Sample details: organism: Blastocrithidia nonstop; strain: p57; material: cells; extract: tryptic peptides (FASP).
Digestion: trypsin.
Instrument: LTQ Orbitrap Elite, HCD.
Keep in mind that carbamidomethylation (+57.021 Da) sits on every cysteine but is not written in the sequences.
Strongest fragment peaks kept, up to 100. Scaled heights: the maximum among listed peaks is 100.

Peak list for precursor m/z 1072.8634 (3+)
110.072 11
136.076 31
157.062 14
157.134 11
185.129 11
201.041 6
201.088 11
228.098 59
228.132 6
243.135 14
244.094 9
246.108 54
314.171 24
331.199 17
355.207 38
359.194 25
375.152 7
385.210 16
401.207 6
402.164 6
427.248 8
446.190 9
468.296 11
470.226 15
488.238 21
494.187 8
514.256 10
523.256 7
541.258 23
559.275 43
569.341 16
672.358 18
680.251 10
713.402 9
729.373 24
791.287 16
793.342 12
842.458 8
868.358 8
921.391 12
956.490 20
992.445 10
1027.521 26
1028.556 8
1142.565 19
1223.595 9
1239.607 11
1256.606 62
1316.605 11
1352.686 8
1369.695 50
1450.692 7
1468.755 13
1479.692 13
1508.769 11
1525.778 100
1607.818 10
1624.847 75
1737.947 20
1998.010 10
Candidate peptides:
  SSALEAIQDASENYIVGVLNDANLCTIHAK, 0.99
Formula: C137H222N38O49S | Matched intensity: 85% | Bond coverage: 20 of 29 | Measured neutral mass: 3215.568 Da
Peak identities:
imm. H: 110.072
imm. Y: 136.076
b2-18: 157.062
internal AL-28: 157.134
internal AL: 185.129
internal EA: 201.088
b3-18: 228.098
internal LE: 243.135
internal QD: 244.094
b3: 246.108
internal ALE: 314.171
a4: 331.199
y3: 355.207
b4: 359.194
internal ALEA: 385.210
internal SALE: 401.207
internal QDAS: 402.164
y4: 468.296
b5-18: 470.226
b5: 488.238
internal SENY: 494.187
b6-18: 541.258
b6: 559.275
y5: 569.341
b7: 672.358
y6: 729.373
y7: 842.458
y8: 956.490
y9: 1027.521
y10: 1142.565
y11: 1256.606
b13: 1316.605
y12-17: 1352.686
y12: 1369.695
y13: 1468.755
y14-17: 1508.769
y14: 1525.778
y15-17: 1607.818
y15: 1624.847
y16: 1737.947
y18-17: 1998.010